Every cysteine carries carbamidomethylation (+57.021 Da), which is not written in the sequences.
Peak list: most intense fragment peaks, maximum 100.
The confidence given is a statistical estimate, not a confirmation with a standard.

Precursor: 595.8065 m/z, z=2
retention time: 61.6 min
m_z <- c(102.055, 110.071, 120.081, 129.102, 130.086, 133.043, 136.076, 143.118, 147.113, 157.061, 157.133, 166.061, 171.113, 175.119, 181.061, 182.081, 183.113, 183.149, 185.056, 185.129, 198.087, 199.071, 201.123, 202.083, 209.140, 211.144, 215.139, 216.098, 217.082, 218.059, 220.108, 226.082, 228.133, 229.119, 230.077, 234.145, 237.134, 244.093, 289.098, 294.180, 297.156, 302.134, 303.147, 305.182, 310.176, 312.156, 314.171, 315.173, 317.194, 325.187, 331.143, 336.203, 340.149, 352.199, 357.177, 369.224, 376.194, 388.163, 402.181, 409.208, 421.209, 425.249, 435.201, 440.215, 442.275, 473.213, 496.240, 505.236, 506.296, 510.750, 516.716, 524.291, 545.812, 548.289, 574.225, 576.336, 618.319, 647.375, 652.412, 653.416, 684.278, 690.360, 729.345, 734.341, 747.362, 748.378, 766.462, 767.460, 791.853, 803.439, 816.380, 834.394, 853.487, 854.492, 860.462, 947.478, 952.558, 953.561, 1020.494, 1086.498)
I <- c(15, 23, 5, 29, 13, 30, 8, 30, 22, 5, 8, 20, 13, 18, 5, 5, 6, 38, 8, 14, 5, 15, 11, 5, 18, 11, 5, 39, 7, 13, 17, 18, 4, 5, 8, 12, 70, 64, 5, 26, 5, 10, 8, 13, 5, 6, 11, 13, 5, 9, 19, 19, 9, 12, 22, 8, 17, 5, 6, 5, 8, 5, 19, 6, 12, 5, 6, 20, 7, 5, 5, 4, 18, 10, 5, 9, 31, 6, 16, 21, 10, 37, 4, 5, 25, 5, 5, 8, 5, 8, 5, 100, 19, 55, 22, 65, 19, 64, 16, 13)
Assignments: y1 147.113, y3 435.201, y4 548.289, y6 690.360, y7 803.439, y8 860.462, y9 1020.494, y9++ 510.750, b2 171.113, b3 331.143, b4 388.163, y1-H2O 129.102, y1-NH3 130.086, a2 143.118, a3 303.147, Imm-C(cam) 133.043
Candidates: {"AVCGIAAICQK": "fairly high"}
Mods: only the fixed ones
Formula: C49H87N15O15S2
Precursor error: +3.1 ppm
Explained intensity: 18%
Backbone bonds with an ion: 7 of 10
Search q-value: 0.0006
Stretches of unproven order: A1-V2, C9-Q10

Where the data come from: The protease here was trypsin. MS/MS fragmentation: HCD.